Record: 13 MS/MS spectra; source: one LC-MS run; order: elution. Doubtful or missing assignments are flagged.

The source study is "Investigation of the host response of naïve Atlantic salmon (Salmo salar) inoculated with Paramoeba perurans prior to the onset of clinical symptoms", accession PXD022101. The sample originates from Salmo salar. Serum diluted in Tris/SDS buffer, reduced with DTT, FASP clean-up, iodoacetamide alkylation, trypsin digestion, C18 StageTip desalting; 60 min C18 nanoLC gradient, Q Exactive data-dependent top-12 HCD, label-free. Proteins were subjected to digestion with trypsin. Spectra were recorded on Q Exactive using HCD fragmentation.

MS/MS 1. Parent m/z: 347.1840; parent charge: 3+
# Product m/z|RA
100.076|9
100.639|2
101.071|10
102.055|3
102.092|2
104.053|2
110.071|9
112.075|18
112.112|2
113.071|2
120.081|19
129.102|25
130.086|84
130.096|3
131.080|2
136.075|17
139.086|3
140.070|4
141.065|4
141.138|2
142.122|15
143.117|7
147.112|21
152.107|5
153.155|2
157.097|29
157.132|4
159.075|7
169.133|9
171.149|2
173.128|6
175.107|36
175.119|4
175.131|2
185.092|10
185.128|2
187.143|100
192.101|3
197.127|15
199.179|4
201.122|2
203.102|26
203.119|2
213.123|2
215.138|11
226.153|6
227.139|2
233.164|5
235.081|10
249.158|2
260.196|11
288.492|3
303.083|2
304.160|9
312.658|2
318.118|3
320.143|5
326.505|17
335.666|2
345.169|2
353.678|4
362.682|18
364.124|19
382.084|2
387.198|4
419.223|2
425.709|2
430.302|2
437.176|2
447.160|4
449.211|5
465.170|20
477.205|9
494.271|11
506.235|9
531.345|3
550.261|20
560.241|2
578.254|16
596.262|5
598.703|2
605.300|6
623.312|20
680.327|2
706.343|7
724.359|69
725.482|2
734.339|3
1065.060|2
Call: TTITED[Dehydrated]HLK
Probability: 85%
Theoretical neutral mass: 1038.5346 Da
Bond coverage: 6 of 8
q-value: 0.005
Explained peaks: {"102.06": "immonium E", "110.07": "immonium H", "129.10": "y1-H2O", "130.09": "y1-NH3", "147.11": "y1", "175.11": "a2", "185.09": "b2-H2O", "203.10": "b2", "260.20": "y2", "353.68": "y6-H2O(2+)", "362.68": "y6(2+)", "364.12": "internal-ED[Dehydrated]H", "419.22": "y7(2+)", "465.17": "internal-TED[Dehydrated]H", "477.21": "internal-ED[Dehydrated]HL", "494.27": "y4", "605.30": "y5-H2O", "623.31": "y5", "706.34": "y6-H2O", "724.36": "y6"}

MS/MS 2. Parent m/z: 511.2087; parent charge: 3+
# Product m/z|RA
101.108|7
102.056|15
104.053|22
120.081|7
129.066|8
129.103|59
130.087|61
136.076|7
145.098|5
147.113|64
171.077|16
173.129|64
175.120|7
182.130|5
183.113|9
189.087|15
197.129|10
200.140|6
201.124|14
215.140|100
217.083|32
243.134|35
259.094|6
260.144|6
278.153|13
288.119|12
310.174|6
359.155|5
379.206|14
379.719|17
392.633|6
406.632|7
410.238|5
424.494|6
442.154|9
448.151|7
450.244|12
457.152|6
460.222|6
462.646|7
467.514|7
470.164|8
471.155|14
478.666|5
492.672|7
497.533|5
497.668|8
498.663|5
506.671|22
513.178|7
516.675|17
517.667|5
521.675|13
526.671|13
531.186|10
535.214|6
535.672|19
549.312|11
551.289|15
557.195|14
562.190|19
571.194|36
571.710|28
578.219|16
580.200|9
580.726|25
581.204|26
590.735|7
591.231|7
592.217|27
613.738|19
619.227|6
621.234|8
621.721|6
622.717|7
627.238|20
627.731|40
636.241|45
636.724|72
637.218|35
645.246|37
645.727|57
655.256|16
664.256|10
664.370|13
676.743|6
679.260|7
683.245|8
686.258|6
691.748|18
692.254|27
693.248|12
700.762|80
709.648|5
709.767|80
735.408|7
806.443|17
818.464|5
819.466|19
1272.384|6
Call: IEEVSSGPGC[Carbamidomethyl]EAMK plus a potassium ion in place of a proton (+37.956 Da), site not determined
Probability: 40%
Explained peaks: {"101.11": "immonium K", "102.06": "immonium E", "104.05": "immonium M", "129.10": "y1-H2O", "130.09": "y1-NH3", "147.11": "y1", "215.14": "a2", "243.13": "b2", "260.14": "y2-H2O", "278.15": "y2", "478.67": "y9-H2O(2+)", "531.19": "y10(2+)", "580.73": "y11(2+)", "636.24": "y12-H2O(2+)", "636.72": "y12-NH3(2+)", "645.25": "y12(2+)", "700.76": "y13-H2O(2+)", "709.77": "y13(2+)"}

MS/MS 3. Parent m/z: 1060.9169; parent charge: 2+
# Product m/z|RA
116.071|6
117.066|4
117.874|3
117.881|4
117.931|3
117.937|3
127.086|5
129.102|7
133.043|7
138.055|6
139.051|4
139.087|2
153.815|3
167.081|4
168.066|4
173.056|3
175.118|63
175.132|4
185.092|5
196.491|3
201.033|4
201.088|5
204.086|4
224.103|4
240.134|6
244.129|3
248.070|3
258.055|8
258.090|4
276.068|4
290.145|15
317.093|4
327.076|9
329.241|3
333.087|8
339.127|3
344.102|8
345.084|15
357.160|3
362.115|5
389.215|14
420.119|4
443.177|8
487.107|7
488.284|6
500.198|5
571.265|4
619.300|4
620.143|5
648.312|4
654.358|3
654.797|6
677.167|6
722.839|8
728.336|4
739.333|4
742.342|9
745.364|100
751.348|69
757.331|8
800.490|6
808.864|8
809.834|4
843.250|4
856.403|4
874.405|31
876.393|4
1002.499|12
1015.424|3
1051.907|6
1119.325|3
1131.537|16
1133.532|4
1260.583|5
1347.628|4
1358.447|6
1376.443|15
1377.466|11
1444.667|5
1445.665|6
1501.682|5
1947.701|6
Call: C[Pyro-carbamidomethyl]GGSC[Carbamidomethyl]DGPSEEKEPC[Carbamidomethyl]VVDR
Probability: 75%
Explained peaks: {"133.04": "immonium C(cam)", "167.08": "internal-PS-H2O", "173.06": "internal-DG", "175.12": "y1", "185.09": "internal-PS", "201.03": "b2", "248.07": "internal-SC[Carbamidomethyl]", "258.06": "b3", "258.09": "internal-PC[Carbamidomethyl]", "290.15": "y2", "317.09": "a4", "327.08": "b4-H2O", "333.09": "internal-C[Carbamidomethyl]DG", "345.08": "b4", "357.16": "internal-PC[Carbamidomethyl]V", "362.12": "internal-GGSC[Carbamidomethyl]", "389.22": "y3", "420.12": "internal-GSC[Carbamidomethyl]D", "443.18": "internal-PSEE", "487.11": "b5-H2O", "488.28": "y4", "620.14": "b6", "648.31": "y5", "677.17": "b7", "722.84": "y12(2+)", "728.34": "y6-NH3", "742.34": "y13-H2O(2+)", "745.36": "y6", "751.35": "y13(2+)", "808.86": "y14(2+)", "856.40": "y7-H2O", "874.41": "y7", "1002.50": "y8", "1051.91": "precursor-H2O(2+)", "1119.33": "b11", "1131.54": "y9", "1260.58": "y10", "1347.63": "y11", "1358.45": "b13-H2O", "1444.67": "y12", "1445.67": "y12+i", "1501.68": "y13"}

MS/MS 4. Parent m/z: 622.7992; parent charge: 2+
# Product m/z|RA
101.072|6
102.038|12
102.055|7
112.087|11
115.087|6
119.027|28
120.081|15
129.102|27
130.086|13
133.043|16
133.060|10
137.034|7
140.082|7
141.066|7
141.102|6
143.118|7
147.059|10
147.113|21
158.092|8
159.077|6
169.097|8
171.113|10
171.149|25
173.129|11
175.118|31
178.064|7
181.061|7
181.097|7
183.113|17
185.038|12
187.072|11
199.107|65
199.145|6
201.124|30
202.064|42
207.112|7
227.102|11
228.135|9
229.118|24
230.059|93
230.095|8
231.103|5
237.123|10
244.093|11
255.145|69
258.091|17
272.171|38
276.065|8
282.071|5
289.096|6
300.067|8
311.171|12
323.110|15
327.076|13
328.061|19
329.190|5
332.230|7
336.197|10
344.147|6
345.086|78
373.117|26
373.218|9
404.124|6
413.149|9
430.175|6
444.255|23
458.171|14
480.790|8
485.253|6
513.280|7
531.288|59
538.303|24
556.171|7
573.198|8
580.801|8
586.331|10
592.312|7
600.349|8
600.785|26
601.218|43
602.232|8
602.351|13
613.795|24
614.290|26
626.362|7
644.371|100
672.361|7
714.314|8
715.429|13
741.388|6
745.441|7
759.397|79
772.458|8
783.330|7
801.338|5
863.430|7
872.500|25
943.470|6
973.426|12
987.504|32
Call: none found

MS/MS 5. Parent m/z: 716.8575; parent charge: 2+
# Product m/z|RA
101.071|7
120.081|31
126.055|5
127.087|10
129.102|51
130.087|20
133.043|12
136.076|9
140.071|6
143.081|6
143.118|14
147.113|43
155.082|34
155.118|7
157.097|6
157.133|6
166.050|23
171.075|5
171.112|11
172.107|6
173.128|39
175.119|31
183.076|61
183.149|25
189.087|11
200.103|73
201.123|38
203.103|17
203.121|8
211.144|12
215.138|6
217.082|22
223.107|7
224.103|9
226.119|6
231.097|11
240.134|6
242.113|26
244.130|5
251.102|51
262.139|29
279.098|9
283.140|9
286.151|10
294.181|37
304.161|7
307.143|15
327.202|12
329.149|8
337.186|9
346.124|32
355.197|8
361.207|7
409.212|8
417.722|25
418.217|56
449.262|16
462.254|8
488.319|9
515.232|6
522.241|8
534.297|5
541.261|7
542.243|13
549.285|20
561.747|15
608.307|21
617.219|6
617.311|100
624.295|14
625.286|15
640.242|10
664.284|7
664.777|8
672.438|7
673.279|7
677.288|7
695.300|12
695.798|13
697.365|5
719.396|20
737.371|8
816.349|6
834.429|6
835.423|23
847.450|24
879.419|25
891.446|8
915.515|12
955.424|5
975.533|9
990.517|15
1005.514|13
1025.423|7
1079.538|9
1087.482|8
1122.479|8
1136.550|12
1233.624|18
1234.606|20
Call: AQPGSLC[Carbamidomethyl]GLSTVDK
Probability: 99%
Theoretical neutral mass: 1431.7028 Da
Bond coverage: 10 of 13
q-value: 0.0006
Explained peaks: {"101.07": "immonium Q", "129.10": "y1-H2O", "130.09": "y1-NH3", "133.04": "immonium C(cam)", "147.11": "y1", "172.11": "a2", "183.08": "b2-NH3", "200.10": "b2", "224.10": "internal-PGS-H2O", "242.11": "internal-PGS", "244.13": "y2-H2O", "262.14": "y2", "283.14": "internal-QPG", "355.20": "internal-PGSL", "361.21": "y3", "462.25": "y4", "549.29": "y5", "608.31": "y12-H2O(2+)", "617.31": "y12(2+)", "719.40": "y7", "879.42": "y8", "1079.54": "y10", "1136.55": "y11", "1233.62": "y12"}

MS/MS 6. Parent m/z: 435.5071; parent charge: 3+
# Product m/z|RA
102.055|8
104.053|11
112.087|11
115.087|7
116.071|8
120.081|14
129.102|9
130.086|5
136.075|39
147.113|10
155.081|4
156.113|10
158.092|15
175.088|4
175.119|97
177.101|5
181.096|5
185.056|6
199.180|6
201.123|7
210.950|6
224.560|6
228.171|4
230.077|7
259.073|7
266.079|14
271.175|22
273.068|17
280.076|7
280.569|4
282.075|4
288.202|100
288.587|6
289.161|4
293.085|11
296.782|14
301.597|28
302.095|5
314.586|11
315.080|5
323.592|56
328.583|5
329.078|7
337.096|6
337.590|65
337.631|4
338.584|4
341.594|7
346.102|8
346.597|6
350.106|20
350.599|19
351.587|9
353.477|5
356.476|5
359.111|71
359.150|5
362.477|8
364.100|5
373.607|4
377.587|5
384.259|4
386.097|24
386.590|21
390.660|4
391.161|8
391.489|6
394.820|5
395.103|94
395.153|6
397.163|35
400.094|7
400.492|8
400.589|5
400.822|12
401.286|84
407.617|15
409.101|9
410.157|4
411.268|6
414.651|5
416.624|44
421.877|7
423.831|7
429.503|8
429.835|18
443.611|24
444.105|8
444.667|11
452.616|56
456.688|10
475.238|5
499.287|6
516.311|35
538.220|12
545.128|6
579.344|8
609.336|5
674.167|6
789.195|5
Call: DNYNEDDILR with a calcium ion in place of two protons (+37.947 Da) (unlocalised)
Probability: 90%
Species: Salmo salar
Explained peaks: {"112.09": "immonium R-NH3", "136.08": "immonium Y", "158.09": "y1-NH3", "175.12": "y1", "230.08": "b2", "271.18": "y2-NH3", "288.20": "y2", "359.15": "y8(3+)", "384.26": "y3-NH3", "390.66": "y6-H2O(2+)", "397.16": "y9(3+)", "401.29": "y3", "429.50": "precursor-H2O(3+)", "429.84": "precursor-NH3(3+)", "456.69": "y7(2+)", "499.29": "y4-NH3", "516.31": "y4", "538.22": "y8(2+)", "674.17": "b5", "789.20": "b6"}

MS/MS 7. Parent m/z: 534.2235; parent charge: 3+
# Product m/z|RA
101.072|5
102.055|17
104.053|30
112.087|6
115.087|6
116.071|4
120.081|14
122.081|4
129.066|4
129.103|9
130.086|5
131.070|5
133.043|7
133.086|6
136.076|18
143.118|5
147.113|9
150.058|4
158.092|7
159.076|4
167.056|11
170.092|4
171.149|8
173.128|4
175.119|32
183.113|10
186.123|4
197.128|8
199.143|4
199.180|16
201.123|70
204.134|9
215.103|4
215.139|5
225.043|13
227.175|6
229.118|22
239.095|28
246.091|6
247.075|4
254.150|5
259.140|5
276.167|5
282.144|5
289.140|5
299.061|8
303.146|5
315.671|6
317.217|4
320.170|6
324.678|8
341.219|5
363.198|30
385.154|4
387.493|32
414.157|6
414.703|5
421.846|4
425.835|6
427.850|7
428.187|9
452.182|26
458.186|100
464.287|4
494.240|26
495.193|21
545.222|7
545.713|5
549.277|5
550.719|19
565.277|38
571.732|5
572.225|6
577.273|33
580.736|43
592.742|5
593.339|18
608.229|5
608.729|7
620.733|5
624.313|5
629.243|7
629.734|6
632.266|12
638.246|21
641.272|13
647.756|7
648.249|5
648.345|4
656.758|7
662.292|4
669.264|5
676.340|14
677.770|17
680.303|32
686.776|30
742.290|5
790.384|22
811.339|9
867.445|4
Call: no confident match

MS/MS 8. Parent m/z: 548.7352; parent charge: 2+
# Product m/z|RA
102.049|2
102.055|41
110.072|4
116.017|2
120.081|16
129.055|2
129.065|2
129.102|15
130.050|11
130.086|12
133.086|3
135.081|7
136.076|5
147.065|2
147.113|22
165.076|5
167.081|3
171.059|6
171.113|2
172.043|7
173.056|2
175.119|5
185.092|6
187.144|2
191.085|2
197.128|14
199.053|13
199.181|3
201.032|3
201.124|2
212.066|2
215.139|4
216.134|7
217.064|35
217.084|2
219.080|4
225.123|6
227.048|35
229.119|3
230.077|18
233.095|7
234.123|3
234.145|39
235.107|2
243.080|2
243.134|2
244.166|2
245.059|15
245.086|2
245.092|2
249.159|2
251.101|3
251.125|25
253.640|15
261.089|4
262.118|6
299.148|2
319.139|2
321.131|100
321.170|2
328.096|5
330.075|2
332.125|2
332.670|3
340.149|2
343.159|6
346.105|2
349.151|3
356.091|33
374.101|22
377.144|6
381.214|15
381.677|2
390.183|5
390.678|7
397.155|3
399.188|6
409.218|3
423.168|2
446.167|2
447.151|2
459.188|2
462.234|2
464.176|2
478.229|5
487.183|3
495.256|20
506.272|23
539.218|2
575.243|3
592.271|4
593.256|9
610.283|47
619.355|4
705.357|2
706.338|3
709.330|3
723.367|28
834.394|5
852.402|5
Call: C[Pyro-carbamidomethyl]TELDNFSK
Probability: 75%
Explained peaks: {"102.06": "immonium E", "116.02": "a1", "120.08": "immonium F", "129.10": "y1-H2O", "130.09": "y1-NH3", "147.11": "y1", "201.12": "internal-LD-CO", "215.14": "internal-EL-CO", "216.13": "y2-H2O", "217.06": "a2", "225.12": "internal-EL-H2O", "227.05": "b2-H2O", "229.12": "internal-LD", "230.08": "internal-DN", "234.12": "internal-NF-CO", "234.15": "y2", "235.11": "internal-FS", "243.13": "internal-EL", "245.06": "b2", "262.12": "internal-NF", "343.16": "internal-LDN", "346.11": "a3", "349.15": "internal-NFS", "356.09": "b3-H2O", "374.10": "b3", "377.14": "internal-DNF", "381.21": "y3", "459.19": "a4", "464.18": "internal-DNFS", "478.23": "y4-NH3", "487.18": "b4", "495.26": "y4", "592.27": "y5-H2O", "593.26": "y5-NH3", "610.28": "y5", "705.36": "y6-H2O", "706.34": "y6-NH3", "723.37": "y6", "834.39": "y7-H2O", "852.40": "y7"}

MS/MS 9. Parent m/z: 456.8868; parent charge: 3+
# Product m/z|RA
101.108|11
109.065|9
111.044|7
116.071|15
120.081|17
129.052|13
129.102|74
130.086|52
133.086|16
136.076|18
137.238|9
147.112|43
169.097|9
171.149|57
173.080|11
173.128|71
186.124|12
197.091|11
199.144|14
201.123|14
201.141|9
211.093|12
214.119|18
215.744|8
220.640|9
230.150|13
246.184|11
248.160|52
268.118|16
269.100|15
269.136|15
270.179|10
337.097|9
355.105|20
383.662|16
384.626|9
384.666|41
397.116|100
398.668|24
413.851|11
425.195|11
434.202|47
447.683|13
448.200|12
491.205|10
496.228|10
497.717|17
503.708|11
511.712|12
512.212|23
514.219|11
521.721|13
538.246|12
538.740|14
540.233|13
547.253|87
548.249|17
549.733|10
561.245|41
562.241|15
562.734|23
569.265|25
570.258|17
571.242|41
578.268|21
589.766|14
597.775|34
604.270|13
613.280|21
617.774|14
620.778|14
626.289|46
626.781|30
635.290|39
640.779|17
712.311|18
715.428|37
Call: VNIWTGSVPETK with a calcium ion in place of two protons (+37.947 Da) (unlocalised)
Probability: 90%
Explained peaks: {"101.11": "immonium K", "116.07": "y2-NH3(2+)", "129.10": "y1-H2O", "130.09": "y1-NH3", "147.11": "y1", "186.12": "a2", "197.09": "b2-NH3", "214.12": "b2", "230.15": "y2-H2O", "248.16": "y2", "521.72": "y9(2+)", "569.27": "y10-H2O(2+)", "578.27": "y10(2+)", "626.29": "y11-H2O(2+)", "626.78": "y11-NH3(2+)", "635.29": "y11(2+)"}

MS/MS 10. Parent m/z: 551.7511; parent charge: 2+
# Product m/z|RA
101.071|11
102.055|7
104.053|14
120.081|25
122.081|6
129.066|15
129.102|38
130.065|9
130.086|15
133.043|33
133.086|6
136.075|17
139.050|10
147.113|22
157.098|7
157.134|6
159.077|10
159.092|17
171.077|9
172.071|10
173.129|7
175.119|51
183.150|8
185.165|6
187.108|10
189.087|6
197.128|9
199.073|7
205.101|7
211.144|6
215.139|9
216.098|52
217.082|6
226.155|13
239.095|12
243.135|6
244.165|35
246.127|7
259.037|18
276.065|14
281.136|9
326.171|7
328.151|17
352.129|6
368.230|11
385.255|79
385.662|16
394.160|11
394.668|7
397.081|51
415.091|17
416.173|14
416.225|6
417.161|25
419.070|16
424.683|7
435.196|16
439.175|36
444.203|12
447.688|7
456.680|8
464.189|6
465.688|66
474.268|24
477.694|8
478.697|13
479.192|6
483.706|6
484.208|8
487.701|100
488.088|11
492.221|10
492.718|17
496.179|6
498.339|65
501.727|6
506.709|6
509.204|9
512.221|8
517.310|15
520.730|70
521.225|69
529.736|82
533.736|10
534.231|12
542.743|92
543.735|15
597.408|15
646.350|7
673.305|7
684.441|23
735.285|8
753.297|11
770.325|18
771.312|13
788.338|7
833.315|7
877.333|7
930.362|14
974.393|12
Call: TNVDIFMPK with a calcium ion in place of two protons (+37.947 Da); the site is not settled
Probability: 90%
Species: Salmo salar
Explained peaks: {"104.05": "immonium M", "120.08": "immonium F", "129.10": "y1-H2O", "130.09": "y1-NH3", "147.11": "y1", "199.07": "b2-NH3", "216.10": "b2", "226.16": "y2-H2O", "244.17": "y2", "385.66": "y6-H2O(2+)", "394.67": "y6(2+)", "435.20": "y7-H2O(2+)", "444.20": "y7(2+)", "492.22": "y8-H2O(2+)", "542.74": "precursor-H2O(2+)", "770.33": "y6-H2O", "771.31": "y6-NH3", "788.34": "y6"}

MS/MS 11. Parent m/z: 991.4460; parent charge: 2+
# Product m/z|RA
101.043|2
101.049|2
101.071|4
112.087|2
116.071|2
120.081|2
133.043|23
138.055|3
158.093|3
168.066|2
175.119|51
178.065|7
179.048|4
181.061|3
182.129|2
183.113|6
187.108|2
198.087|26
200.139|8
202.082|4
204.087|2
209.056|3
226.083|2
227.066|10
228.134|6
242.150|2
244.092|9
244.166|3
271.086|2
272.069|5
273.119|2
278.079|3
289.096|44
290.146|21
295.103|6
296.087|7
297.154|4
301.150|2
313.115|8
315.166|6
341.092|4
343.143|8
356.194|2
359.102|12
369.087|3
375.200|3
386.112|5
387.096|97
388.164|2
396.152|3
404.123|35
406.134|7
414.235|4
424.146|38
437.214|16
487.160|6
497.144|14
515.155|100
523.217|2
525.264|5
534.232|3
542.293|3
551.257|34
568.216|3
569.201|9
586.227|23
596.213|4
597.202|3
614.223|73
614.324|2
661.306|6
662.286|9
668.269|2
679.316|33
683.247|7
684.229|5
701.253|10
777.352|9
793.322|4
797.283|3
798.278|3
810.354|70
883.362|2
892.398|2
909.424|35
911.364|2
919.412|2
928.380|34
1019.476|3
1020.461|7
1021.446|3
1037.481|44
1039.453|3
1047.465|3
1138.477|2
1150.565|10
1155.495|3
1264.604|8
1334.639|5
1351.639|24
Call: QDC[Carbamidomethyl]QVSNIQVMQNFDR
Probability: 99%
Theoretical neutral mass: 1980.8782 Da
Bond coverage: 13 of 15
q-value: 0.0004
Explained peaks: {"101.07": "a1", "112.09": "immonium R-NH3", "120.08": "immonium F", "133.04": "immonium C(cam)", "158.09": "y1-NH3", "175.12": "y1", "187.11": "internal-VS", "200.14": "internal-QV-CO", "202.08": "internal-SN", "226.08": "b2-H2O", "227.07": "b2-NH3", "228.13": "internal-QV", "242.15": "internal-IQ", "244.09": "b2", "273.12": "y2-NH3", "289.10": "internal-C[Carbamidomethyl]Q", "290.15": "y2", "297.15": "internal-QVS-H2O", "301.15": "internal-VSN", "315.17": "internal-QVS", "356.19": "internal-NIQ", "386.11": "b3-H2O", "387.10": "b3-NH3", "388.16": "internal-C[Carbamidomethyl]QV", "404.12": "b3", "414.24": "internal-VSNI", "437.21": "y3", "515.16": "b4-NH3", "534.23": "y4-NH3", "551.26": "y4", "614.22": "b5-NH3", "661.31": "y5-H2O", "662.29": "y5-NH3", "679.32": "y5", "701.25": "b6-NH3", "793.32": "y6-NH3", "810.35": "y6", "892.40": "y7-NH3", "909.42": "y7", "928.38": "b8-NH3", "1019.48": "y8-H2O", "1020.46": "y8-NH3", "1037.48": "y8", "1150.57": "y9", "1264.60": "y10", "1351.64": "y11"}

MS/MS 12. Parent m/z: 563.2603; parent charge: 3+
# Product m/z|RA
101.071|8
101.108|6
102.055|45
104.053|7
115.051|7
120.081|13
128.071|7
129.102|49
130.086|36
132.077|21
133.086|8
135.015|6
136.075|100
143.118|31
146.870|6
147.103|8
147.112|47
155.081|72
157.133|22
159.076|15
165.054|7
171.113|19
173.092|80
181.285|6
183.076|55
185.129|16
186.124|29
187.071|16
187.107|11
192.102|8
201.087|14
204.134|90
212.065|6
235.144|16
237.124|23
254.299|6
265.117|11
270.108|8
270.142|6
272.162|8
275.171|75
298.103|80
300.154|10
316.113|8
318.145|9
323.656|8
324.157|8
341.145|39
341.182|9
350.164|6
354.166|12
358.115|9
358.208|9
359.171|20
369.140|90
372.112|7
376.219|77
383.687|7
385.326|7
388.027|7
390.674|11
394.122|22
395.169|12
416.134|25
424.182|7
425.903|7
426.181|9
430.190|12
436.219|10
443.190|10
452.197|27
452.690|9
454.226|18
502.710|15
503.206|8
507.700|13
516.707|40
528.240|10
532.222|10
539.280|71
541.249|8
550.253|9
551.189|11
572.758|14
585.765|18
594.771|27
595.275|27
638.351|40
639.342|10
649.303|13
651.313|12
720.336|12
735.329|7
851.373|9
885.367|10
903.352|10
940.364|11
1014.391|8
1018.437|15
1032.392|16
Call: EADAIAVDGGEVYTAGK plus a sodium ion in place of a proton (+21.982 Da), site not determined
Probability: 90%
Explained peaks: {"101.11": "immonium K", "102.06": "a1", "115.05": "internal-GG", "129.10": "y1-H2O", "130.09": "y1-NH3", "136.08": "immonium Y", "143.12": "internal-AV-CO", "147.11": "y1", "157.13": "internal-AI-CO", "159.08": "internal-AD-CO", "171.11": "internal-AV", "173.09": "a2", "183.08": "b2-H2O", "185.13": "internal-AI", "186.12": "y2-H2O", "187.07": "internal-AD", "187.11": "y2-NH3", "201.09": "b2", "204.13": "y2", "237.12": "internal-YT-CO", "265.12": "internal-YT", "270.14": "y5(2+)", "275.17": "y3", "298.10": "b3-H2O", "300.15": "internal-DAI", "316.11": "b3", "358.21": "y4-H2O", "369.14": "b4-H2O", "376.22": "y4", "539.28": "y5", "550.25": "y11-H2O(2+)", "585.77": "y12-H2O(2+)", "594.77": "y12(2+)", "595.28": "y12(2+)+i", "638.35": "y6", "651.31": "y13(2+)", "1018.44": "y10"}

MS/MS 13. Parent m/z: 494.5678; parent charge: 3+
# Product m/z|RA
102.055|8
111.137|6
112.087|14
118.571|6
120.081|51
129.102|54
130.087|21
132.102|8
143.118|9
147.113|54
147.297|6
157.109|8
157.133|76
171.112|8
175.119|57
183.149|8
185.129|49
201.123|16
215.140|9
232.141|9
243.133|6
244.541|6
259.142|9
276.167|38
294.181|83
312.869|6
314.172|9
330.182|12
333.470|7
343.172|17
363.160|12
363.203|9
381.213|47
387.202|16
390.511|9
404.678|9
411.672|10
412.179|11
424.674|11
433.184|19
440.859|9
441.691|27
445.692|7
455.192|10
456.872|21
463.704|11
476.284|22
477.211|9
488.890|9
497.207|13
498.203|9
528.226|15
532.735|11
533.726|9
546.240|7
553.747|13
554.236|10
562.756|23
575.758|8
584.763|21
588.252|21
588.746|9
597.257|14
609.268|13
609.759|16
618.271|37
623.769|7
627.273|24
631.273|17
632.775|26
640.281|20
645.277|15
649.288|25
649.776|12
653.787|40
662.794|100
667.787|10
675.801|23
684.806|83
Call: IAELENQLQETR + a calcium ion in place of two protons (+37.947 Da) (site open)
Probability: 90%
Species: Salmo salar
Explained peaks: {"102.06": "immonium E", "112.09": "immonium R-NH3", "157.11": "y1-H2O", "157.13": "a2", "175.12": "y1", "185.13": "b2", "259.14": "y2-NH3", "276.17": "y2", "314.17": "b3", "455.19": "y7-NH3(2+)", "456.87": "y11(3+)", "463.70": "y7(2+)", "488.89": "precursor-NH3(3+)", "528.23": "y8(2+)", "575.76": "y9-H2O(2+)", "584.76": "y9(2+)", "640.28": "y10-H2O(2+)", "649.29": "y10(2+)", "675.80": "y11-H2O(2+)", "684.81": "y11(2+)"}